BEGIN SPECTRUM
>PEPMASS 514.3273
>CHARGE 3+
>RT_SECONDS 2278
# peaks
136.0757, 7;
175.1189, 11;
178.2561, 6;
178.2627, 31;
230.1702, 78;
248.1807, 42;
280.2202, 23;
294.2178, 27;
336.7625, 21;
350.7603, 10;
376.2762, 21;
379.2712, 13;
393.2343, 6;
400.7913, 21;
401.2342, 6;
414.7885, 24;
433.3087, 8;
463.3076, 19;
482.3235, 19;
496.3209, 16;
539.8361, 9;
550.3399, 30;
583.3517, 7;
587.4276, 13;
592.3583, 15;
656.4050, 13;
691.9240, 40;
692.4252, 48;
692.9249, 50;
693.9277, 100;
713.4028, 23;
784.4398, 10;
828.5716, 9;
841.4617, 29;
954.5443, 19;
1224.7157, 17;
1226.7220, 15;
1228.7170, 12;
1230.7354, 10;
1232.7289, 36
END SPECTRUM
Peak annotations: 136.0757 immonium Y, 230.1702 whole tag, 294.2178 b1(2+), 350.7603 b2(2+), 376.2762 y1, 379.2712 b3(2+), 414.7885 b4(2+), 463.3076 y2, 496.3209 b5(2+), 539.8361 b6(2+), 550.3399 y3, 583.3517 b7(2+), 587.4276 b1, 713.4028 y4, 784.4398 y5, 828.5716 b4, 841.4617 y6, 954.5443 y7
Proposed peptide: [TMT6plex]-K[TMT6plex]IGAYSSK[TMT6plex]
Confidence: secure
PTMs: a TMT 6/10/11-plex tag on the N-terminus, a TMT 6/10/11-plex tag on K1 and a TMT 6/10/11-plex tag on K8 | Calculated mass: 1539.9593 Da | Precursor error: +0.5 ppm | Explained intensity: 40% | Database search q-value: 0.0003 | Precursor neutral mass: 1539.960 Da | Order not fixed by the main ion series: none

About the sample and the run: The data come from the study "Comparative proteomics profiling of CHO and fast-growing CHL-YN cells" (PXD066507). The sample under study is from Cricetulus griseus. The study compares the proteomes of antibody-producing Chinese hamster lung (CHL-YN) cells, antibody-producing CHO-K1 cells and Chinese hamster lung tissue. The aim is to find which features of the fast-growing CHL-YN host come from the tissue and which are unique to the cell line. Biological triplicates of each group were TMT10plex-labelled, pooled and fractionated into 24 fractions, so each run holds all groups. Sample conditions: tmt channels: CHO-K1-IgG cells, CHL-YN-IgG cells, lung tissue (triplicates); fraction: 23. Cleavage enzyme: trypsin. These are HCD spectra acquired on Orbitrap Fusion Lumos.